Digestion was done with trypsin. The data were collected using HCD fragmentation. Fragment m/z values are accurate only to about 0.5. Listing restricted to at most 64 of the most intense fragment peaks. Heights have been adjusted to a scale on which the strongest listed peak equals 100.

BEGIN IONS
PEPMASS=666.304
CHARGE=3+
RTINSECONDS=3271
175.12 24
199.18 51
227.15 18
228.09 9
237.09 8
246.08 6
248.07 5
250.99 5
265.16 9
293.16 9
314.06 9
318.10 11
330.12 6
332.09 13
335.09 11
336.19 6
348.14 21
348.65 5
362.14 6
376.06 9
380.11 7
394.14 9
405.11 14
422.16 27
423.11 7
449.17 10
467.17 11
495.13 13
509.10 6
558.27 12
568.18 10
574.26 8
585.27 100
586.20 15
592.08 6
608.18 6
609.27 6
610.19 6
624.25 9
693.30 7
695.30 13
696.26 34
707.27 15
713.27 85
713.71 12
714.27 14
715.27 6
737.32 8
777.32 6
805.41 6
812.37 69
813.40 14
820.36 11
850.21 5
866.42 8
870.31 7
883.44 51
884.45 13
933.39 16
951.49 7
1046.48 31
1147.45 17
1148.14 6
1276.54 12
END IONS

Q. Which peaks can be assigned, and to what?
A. 175.12 y1+ +R; 335.09 y2+ +C(+57.02); 422.16 y3+ +S; 585.27 y4+ +Y; 293.16 y4++; 713.27 y5+ +Q; 812.37 y6+ +V; 883.44 y7+ +A; 1046.48 y8+ +Y; 1147.45 y9+ +T; 574.26 y9++; 1276.54 y10+ +E; 227.15 b2+ +II; 558.27 b5+ +DTD; 951.49 b8+ +YET; 707.27 b12++; 318.10 y2-NH3+; 405.11 y3-NH3+; 568.18 y4-NH3+; 695.30 y5-H2O+; 696.26 y5-NH3+; 866.42 y7-NH3+; 467.17 b8-H2O++; 199.18 a2+; 693.30 a6+; 933.39 b8-H2O+ or y15-H2O++; 423.11 y3+ M+1; 586.20 y4+ M+1; 813.40 y6+ M+1; 884.45 y7+ M+1

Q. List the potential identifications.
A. IIDTDYETYAVQYSC(+57.02)R
Posterior probability: 0.99

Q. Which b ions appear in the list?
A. b2, b5, b8 and b12.

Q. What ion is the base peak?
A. The peak at m/z 585.27 is y4+: the last 4 residues (YSCR), charge 1+.